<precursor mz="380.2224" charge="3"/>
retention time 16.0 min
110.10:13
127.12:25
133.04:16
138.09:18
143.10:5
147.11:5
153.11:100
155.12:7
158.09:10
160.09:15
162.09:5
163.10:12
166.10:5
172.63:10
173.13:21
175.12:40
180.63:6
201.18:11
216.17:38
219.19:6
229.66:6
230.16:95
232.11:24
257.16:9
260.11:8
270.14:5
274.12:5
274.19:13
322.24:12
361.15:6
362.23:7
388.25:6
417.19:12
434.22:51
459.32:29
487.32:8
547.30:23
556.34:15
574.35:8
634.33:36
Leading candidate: (+304.21)-TVSLC(+57.02)VR
ID confidence: very high, 99%
Modifications: an iTRAQ 8-plex tag on the N-terminus and carbamidomethylation on C5
Molecular formula: C41[13C]7H87N14[15N]O14S
Theoretical neutral mass: 1137.6483 Da
Explained intensity: 31%
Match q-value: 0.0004
Source protein: Ferredoxin--NADP reductase (petH, B0JT35)
Residues: 194-200
Annotated peaks: 133.04 = imm C(cam), 158.09 = y1-NH3, 175.12 = y1, 257.16 = y2-NH3, 274.19 = y2, 361.15 = int. SLC(+57.02), 417.19 = y3-NH3, 434.22 = y3, 487.32 = b2-H2O, 547.30 = y4, 574.35 = b3-H2O, 634.33 = y5

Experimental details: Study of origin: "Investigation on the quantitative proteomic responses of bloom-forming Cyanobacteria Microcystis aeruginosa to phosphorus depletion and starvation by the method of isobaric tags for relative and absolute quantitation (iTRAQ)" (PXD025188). The sample was prepared from Microcystis aeruginosa. Recorded for this sample: strain: FACHB-905; material: cells; medium: BG-11 with varied phosphorus; time: 7 days; mixed conditions: phosphorus 5.4 mg/L (2 replicates), 0.054 mg/L (3 replicates), 0 mg/L (3 replicates); fraction: SCX fraction 5. The proteins had been digested by trypsin. Instrument: Q Exactive HF (fragmentation by HCD).